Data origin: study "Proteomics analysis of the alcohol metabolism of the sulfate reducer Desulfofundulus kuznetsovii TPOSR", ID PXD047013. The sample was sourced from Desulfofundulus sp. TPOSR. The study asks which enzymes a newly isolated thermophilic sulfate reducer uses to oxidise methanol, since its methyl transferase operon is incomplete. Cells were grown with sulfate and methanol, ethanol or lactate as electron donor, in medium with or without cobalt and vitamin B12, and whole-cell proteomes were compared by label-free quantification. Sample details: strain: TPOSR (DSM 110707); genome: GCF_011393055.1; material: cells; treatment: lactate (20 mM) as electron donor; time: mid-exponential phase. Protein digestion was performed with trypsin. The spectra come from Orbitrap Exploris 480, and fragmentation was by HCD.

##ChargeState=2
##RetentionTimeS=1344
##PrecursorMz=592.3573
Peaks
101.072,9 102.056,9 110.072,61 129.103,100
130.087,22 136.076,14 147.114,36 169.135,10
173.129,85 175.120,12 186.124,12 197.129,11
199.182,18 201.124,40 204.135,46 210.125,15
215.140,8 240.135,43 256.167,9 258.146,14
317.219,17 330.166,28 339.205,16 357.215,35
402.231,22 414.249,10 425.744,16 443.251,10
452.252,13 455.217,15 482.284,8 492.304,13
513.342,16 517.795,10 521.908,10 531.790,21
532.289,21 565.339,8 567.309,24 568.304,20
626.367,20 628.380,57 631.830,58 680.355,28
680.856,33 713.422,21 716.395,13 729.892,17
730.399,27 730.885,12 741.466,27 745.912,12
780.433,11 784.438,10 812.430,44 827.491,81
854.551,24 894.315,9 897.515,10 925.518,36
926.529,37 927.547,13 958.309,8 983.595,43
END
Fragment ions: 147.11 (y1+ +K), 628.38 (y5+), 741.47 (y6+ +L), 854.55 (y7+ +L), 983.60 (y8+ +E), 492.30 (y8++), 201.12 (b2+ +SI), 330.17 (b3+ +E), 443.25 (b4+ +L), 129.10 (y1-H2O+), 130.09 (y1-NH3+), 357.22 (y3-H2O+), 173.13 (a2+), 102.06 (imm. E)
Candidate: SIELLPREVK (confidence 0.98)
PTMs: none; Chemical formula: C53H94N14O16; Monoisotopic mass: 1182.6972 Da; Share of listed intensity explained: 34%; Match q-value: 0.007; Residues the ladder does not order: S1-I2, P6-V9
Probably co-isolated: LRLQDGELHAEPVLGK (3+, m/z 592.33): 204.14 (y2+), 317.22 (y3+), 513.34 (y5+), 626.37 (b5+), 713.42 (y7+), 812.43 (b7+), 925.52 (b8+)